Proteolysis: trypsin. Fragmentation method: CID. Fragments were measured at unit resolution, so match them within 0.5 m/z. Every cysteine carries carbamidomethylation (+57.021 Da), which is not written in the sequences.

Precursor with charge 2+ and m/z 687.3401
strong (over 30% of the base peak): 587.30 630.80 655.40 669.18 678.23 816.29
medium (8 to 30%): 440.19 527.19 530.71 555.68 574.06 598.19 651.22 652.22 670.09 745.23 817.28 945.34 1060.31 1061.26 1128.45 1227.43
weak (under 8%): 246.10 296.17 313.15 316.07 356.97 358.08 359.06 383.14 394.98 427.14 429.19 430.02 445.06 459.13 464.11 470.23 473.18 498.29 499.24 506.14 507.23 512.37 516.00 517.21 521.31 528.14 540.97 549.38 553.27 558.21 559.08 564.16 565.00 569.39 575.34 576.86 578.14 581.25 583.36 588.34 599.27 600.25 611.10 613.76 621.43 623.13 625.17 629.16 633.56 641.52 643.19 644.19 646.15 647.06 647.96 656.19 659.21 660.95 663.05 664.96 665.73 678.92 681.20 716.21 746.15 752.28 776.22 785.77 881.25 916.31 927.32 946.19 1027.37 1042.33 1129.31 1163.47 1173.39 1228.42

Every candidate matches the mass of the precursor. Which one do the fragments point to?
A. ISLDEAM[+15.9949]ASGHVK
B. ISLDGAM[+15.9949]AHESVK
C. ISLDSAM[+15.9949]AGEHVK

Final answer: A, ISLDEAM[+15.9949]ASGHVK. Series b and y, matched ions: 21 for A, 17 for B and 17 for C.

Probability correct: 0.99
Peak identities: 246.10: y2 | 383.14: y3 | 440.19: y4 | 527.19: y5 | 598.19: y6 | 745.23: y7 | 816.29: y8 | 945.34: y9 | 1060.31: y10 | 530.71: y10++ | 1173.39: y11 | 587.30: y11++ | 630.80: y12++ | 429.19: b4 | 558.21: b5 | 629.16: b6 | 776.22: b7 | 1128.45: b11 | 1227.43: b12 | 927.32: y9-H2O | 1042.33: y10-H2O | 296.17: b3-H2O | 916.31: b9-H2O | 555.68: b11-H2O++ | 678.23: prec-H2O++ | 528.14: y5 isotope | 559.08: b5 isotope | 599.27: y6 isotope | 746.15: y7 isotope | 817.28: y8 isotope | 946.19: y9 isotope | 1061.26: y10 isotope | 1129.31: b11 isotope | 1228.42: b12 isotope